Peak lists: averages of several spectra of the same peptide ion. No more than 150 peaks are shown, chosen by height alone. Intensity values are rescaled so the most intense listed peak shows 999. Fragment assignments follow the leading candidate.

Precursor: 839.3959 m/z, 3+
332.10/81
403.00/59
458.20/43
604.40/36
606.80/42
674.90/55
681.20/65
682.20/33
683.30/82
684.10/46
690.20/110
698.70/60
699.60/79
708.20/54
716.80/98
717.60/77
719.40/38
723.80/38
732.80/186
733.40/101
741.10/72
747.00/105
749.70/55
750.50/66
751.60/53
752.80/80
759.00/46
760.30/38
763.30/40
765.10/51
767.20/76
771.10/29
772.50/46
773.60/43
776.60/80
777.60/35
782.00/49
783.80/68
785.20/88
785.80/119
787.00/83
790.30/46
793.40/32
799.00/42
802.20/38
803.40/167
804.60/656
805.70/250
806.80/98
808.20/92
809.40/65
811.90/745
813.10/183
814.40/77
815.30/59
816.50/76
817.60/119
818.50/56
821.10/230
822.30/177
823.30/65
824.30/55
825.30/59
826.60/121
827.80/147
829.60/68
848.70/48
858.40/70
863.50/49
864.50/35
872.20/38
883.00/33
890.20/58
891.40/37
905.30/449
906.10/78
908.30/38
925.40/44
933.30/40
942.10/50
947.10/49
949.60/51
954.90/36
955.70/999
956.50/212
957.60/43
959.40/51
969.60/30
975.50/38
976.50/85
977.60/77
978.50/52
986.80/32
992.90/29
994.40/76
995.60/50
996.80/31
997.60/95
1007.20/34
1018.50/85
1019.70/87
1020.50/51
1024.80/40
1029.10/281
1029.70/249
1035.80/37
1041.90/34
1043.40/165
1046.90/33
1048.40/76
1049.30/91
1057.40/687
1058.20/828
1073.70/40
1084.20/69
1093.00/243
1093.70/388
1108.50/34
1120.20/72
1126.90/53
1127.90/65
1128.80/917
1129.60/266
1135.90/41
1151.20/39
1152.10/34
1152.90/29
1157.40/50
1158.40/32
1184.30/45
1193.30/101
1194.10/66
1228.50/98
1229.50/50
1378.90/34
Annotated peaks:
- 858.40: y_8
- 1018.50: y_9 +C[Carbamidomethyl]
- 1228.50: y_11 +PI
- 683.30: y_12++ +H
- 776.60: y_14++ +AD
- 804.60: y_15++ +G
- 905.30: y_17++ +IS
- 955.70: y_18++ +T
- 1029.10: y_19++ +F
- 1057.40: y_20++ +G
- 1093.00: y_21++ +A
- 1128.80: y_22++ +A
- 752.80: y_22+++
- 1193.30: y_23++ +E
- 332.10: b_3 +MEA
- 690.20: b_7-H2O
- 803.40: b_8-H2O
- 821.10: b_16-H2O++ or b_8
- 1229.50: y_11 13C
Candidate: MEAAGFTISGADHPIC[Carbamidomethyl]PVMLGDAR 0.99
PTMs: carbamidomethylation on C16; Theoretical neutral mass: 2515.1658 Da; Explained intensity: 36%; Cleavages seen: 13 of 23; Order not shown by the fragments: I8-S9, A11-D12, P14-I15, P17-R24

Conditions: The sample derives from Rattus norvegicus. Ion dissociation was performed by CID. Fragment masses are of low resolution, good to about 0.5 m/z.